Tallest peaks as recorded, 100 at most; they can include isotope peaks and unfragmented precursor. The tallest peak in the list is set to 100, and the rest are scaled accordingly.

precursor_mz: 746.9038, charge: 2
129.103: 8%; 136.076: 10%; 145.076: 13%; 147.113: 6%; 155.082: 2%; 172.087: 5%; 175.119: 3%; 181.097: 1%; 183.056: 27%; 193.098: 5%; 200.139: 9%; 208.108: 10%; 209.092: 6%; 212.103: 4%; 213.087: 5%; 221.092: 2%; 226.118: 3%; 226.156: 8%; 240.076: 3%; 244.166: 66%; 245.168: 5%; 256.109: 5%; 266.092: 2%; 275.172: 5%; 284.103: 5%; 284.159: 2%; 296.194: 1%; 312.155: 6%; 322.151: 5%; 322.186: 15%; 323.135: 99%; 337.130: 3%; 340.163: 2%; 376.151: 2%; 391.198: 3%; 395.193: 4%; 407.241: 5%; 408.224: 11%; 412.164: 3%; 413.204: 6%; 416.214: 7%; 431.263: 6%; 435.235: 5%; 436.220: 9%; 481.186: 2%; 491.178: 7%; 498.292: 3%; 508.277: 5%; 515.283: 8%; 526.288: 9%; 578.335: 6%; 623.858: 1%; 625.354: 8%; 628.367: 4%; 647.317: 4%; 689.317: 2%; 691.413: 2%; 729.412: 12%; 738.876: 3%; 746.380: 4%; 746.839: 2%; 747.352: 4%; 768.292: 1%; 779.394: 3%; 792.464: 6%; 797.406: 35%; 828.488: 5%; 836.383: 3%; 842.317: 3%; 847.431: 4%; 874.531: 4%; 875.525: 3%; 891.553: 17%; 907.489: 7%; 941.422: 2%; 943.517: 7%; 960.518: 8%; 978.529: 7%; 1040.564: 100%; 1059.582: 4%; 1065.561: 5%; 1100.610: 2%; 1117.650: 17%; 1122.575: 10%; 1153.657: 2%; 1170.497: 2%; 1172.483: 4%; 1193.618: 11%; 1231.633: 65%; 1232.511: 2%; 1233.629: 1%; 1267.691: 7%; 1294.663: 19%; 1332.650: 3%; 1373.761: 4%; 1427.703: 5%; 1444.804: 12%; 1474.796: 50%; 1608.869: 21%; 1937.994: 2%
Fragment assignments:
y1: 147.113
y2: 244.166
y4: 416.214
y5: 515.283
y6: 628.367
y7: 729.412
y8: 828.488
y9: 943.517
y10: 1040.564
y11: 1153.657
y12: 1267.691
b2: 226.118
b3: 340.163
b9: 978.529
y1-H2O: 129.103
y2-H2O: 226.156
b2-H2O: 208.108
b2-NH3: 209.092
b3-H2O: 322.151
b3-NH3: 323.135
b4-H2O: 435.235
b4-NH3: 436.220
b6-H2O: 647.317
b8-H2O: 847.431
b9-H2O: 960.518
b10-H2O: 1059.582
b12-H2O: 1231.633
int PN: 212.103
int PD: 213.087
int PDV: 312.155
int PDVT: 413.204
int PDVTL: 526.288
int PDVTLV: 625.354
y2 M+1: 245.168
Match: QPNLPDVTLVGDPK, 0.99
Formula: C66H109N17O22
Monoisotopic mass: 1491.7933 Da
Matched intensity: 53%
Bond coverage: 11 of 13
Neutral mass: 1491.793 Da
Order taken from the database: Q1-P2, G11-D12

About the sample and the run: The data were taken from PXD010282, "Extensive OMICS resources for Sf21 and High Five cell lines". The study's record names Spodoptera frugiperda and Trichoplusia ni. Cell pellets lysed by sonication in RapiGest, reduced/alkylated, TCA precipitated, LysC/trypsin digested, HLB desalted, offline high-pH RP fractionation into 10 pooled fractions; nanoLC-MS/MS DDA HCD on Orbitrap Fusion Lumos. Recorded for this sample: strain: High Five; material: cells; extract: tryptic peptides, high pH reversed-phase prefractionated; method: MaxQuant Andromeda peak list, HCD FTMS. Cleavage enzyme: trypsin. Peaks come from MaxQuant's processed lists, in which most multiply charged fragments are given as 1+.